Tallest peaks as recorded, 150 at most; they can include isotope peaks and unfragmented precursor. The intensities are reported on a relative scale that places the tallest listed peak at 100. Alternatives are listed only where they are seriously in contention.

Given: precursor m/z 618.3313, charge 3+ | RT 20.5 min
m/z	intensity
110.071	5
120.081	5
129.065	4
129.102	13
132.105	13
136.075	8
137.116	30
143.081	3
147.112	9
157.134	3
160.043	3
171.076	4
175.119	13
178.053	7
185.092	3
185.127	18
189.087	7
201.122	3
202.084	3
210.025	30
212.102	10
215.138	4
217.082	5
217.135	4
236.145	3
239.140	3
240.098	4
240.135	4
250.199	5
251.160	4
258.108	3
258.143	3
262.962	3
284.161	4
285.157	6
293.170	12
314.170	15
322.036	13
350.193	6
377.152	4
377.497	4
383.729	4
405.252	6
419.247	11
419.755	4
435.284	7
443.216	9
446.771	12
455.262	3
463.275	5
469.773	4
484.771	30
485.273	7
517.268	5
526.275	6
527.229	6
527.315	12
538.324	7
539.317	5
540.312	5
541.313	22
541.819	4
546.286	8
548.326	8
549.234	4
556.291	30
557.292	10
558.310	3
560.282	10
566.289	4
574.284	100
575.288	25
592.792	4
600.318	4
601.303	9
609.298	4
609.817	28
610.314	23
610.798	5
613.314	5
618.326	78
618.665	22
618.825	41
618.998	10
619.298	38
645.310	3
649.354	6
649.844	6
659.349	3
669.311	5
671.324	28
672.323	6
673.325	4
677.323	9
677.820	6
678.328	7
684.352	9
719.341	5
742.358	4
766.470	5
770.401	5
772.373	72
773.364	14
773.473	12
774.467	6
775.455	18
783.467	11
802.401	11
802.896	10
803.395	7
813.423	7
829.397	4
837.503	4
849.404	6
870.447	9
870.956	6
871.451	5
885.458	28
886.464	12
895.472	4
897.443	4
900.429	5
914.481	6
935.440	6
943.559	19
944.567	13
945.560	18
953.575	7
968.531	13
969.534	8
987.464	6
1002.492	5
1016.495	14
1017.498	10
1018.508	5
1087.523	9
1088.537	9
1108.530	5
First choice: LK[+8.0142]NK[+8.0142]HEAMITDLEER[+10.0083]
Confidence: 99%
Could also be: -
PTMs: a heavy SILAC label on K2, a heavy SILAC label on K4 and a heavy SILAC label on R15 | Formula: C59[13C]18H131N15[15N]8O26S | Theoretical neutral mass: 1851.9723 Da | Mass error: -0.1 ppm | Intensity explained: 32% | Cleavages seen: 12 of 14 | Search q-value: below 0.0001 | Species: Homo sapiens | Order not fixed by the main ion series: N3-K4, H5-E6
Annotation:
m/z 772.373: y6
m/z 556.291: y4
m/z 484.771: b8^2+
m/z 885.458: y7
m/z 671.324: y5
m/z 541.313: b9^2+
m/z 185.127: y1
m/z 314.170: y2
m/z 1016.495: y8
m/z 968.531: b8
m/z 886.464: y7 isotope
m/z 419.247: b7^2+
m/z 802.401: y13^2+
m/z 1017.498: y8 isotope
m/z 557.292: y4 isotope
m/z 802.896: y13^2+ isotope
m/z 677.323: y11^2+
m/z 443.216: y3
m/z 1087.523: y9
m/z 870.447: y14^2+
m/z 969.534: b8 isotope
m/z 485.273: b8^2+ isotope
m/z 678.328: y11^2+ 2nd isotope
m/z 803.395: y13^2+ 2nd isotope
m/z 677.820: y11^2+ isotope
m/z 672.323: y5 isotope
m/z 649.354: b11^2+
m/z 870.956: y14^2+ isotope
m/z 110.071: H immonium
m/z 766.470: b6
m/z 1018.508: y8 2nd isotope
m/z 770.401: b13^2+
m/z 250.199: b2
m/z 871.451: y14^2+ 2nd isotope
m/z 541.819: b9^2+ isotope
m/z 837.503: b7
m/z 673.325: y5 2nd isotope
m/z 383.729: b6^2+

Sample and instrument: Taxon: Homo sapiens. The sample: strain: PC-3; material: cells; extract: streptavidin pull-down of APEX-biotinylated proteins; silac mix: light empty-vector APEX control and heavy APEX-G3BP1. Digested with trypsin. Spectra from Orbitrap Fusion Lumos, fragmentation method HCD.